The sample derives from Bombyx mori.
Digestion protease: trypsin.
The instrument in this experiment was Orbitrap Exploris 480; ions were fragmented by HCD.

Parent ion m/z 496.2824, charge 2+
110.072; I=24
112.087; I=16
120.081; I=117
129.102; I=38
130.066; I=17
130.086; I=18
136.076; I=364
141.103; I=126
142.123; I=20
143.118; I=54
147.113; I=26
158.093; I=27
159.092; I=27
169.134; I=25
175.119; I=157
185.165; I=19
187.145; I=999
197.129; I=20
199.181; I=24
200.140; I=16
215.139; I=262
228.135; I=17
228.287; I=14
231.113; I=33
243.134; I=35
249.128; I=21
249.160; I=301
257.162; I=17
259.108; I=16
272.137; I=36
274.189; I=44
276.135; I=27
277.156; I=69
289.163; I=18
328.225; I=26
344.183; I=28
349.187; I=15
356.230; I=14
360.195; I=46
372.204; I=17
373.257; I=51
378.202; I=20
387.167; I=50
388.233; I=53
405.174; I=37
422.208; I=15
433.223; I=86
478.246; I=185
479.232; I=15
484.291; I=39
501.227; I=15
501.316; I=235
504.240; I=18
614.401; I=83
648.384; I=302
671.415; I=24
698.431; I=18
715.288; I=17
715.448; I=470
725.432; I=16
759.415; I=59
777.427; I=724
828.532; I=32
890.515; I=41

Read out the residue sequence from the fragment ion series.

In neutral form, the 2+ precursor at m/z 496.2824 has a mass of 990.550 Da.

y series read C-terminus first; origin at water plus a proton (19.018):
y1 175.119: +156.101 = R
y2 274.189: +99.070 = V
y3 373.257: +99.068 = V
y4 501.316: +128.059 = Q
y5 648.384: +147.068 = F
y6 777.427: +129.043 = E
y7 890.515: +113.088 = L/I
From: last y ion; to: whole peptide (MH+); difference: 101.04 = T

The b-ion series, read from the N-terminus, with a start of 1.007 (one proton):
b2 215.139: +214.132 = a gap that may be L/I + T (this step gives no order)
b3 344.183: +129.044 = E

The matching peptide is TLEFQVVR; 990.550 Da is its calculated mass. Note that the steps do not separate L from I.

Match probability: 0.99
Peak assignments:
112.087 R-NH3 immonium
120.081 F immonium
158.093 y1-NH3
175.119 y1
187.145 a2
197.129 b2-H2O
200.140 internal-QV-CO
215.139 b2
228.135 internal-QV
243.134 internal-LE
257.162 y2-NH3
274.189 y2
276.135 internal-FQ
344.183 b3
356.230 y3-NH3
373.257 y3
484.291 y4-NH3
501.316 y4
648.384 y5
759.415 y6-H2O
777.427 y6
890.515 y7
Further peaks fit a co-eluting peptide: YITIIVNR, 2+, precursor 496.30. Ions: b2 277.156, y2 289.163, b3 378.202, y3 388.233, y5 614.401, y6 715.448, y7 828.532